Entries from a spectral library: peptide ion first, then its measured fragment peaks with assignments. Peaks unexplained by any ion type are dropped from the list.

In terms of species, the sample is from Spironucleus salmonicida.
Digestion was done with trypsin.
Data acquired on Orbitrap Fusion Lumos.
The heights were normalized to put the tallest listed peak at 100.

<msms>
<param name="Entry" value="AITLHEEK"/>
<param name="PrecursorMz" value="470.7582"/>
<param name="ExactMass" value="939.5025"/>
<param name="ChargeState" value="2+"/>
<mz>129.10 130.09 147.11 157.13 185.13 249.10 258.14 267.11 268.16 276.15 286.18 352.20 378.14 378.70 387.19 396.15 405.20 481.24 542.26 655.34 738.38 756.39</mz>
<intensity>15 2 4 71 19 4 3 16 4 6 6 13 4 15 12 4 5 16 56 16 6 100</intensity>
<assignment>"y1-H2O" "y1-NH3" "y1" "a2" "b2" "internal-HE-H2O" "y2-H2O" "internal-HE" "b3-H2O" "y2" "b3" "internal-TLH" "internal-HEE-H2O" "y6++" "y3-H2O" "internal-HEE" "y3" "internal-TLHE" "y4" "y5" "y6-H2O" "y6"</assignment>
</msms>
Certainty: 99%

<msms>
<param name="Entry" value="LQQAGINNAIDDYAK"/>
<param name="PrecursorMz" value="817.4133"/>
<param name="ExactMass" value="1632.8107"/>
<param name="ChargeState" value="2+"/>
<mz>130.09 136.08 147.11 200.10 214.15 218.15 225.12 229.09 242.15 257.12 342.21 353.18 370.21 381.21 394.12 441.24 465.16 480.25 481.24 496.24 594.24 611.26 611.35 687.83 696.84 724.35 795.38 909.43 1006.44 1023.47 1136.55 1193.57 1264.61 1374.66 1375.64 1392.67</mz>
<intensity>3 3 3 7 6 13 23 3 75 24 4 13 46 15 5 7 4 5 11 28 4 54 5 37 6 34 25 33 18 97 21 100 98 7 54 36</intensity>
<assignment>"y1-NH3" "immonium Y" "y1" "internal-QA" "a2" "y2" "b2-NH3" "internal-NN" "b2" "internal-QQ" "a3" "b3-NH3" "b3" "y3" "internal-DDY" "b4" "internal-DDYA" "b5-H2O" "b5-NH3" "y4" "y5-NH3" "y5" "b6" "y13-H2O++" "y13++" "y6" "y7" "y8" "y9-NH3" "y9" "y10" "y11" "y12" "y13-H2O" "y13-NH3" "y13"</assignment>
</msms>
Certainty: 99%